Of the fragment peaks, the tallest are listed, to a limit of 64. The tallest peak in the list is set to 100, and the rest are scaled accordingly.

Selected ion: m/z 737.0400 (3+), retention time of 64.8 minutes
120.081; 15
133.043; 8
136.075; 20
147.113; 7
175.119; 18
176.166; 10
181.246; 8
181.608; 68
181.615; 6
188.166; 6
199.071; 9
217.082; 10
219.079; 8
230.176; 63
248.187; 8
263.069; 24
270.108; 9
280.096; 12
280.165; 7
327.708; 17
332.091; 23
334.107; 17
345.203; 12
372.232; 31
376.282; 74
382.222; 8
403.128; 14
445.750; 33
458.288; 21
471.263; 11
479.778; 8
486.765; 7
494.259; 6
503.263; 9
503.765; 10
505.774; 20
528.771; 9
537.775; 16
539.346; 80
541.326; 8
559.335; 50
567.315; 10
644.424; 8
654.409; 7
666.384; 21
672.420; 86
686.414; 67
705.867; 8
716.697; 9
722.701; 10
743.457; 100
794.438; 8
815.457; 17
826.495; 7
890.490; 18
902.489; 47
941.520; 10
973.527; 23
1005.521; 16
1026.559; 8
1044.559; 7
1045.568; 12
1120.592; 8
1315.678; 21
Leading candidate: (+229.16)-DITLAM(+15.99)DC(+57.02)AASEFYK(+229.16) - 0.99
Chemical formula: C91[13C]8H155N19[15N]2O31S2
Theoretical neutral mass: 2208.0848 Da
Mass error: +6.0 ppm
Protein match: Enolase (eno, P0A6Q1)
Protein positions: 240-254
Taxon: Escherichia coli
Residues the ladder does not order: none
Explained peaks: 120.081: Imm-F | 133.043: Imm-C(cam) | 136.075: Imm-Y | 199.071: SE-18 internal | 217.082: SE internal | 345.203: b1 | 376.282: y1 | 458.288: b2 | 539.346: y2 | 541.326: b3-18 | 559.335: b3 | 644.424: a4 | 654.409: b4-18 | 672.420: b4 | 686.414: y3 | 743.457: b5 | 815.457: y4 | 826.495: b6-64 | 890.490: b6 | 902.489: y5 | 941.520: b7-64 | 973.527: y6 | 1005.521: b7 | 1026.559: y7-18 | 1044.559: y7

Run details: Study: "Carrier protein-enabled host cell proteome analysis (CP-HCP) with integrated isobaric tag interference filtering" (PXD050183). In terms of species, the sample is from Escherichia coli. Recorded for this sample: strain: DH5-alpha; material: cell lysate digest; medium: LB broth. Digestion of the proteins employed trypsin. Instrument and fragmentation method: Orbitrap Fusion, HCD.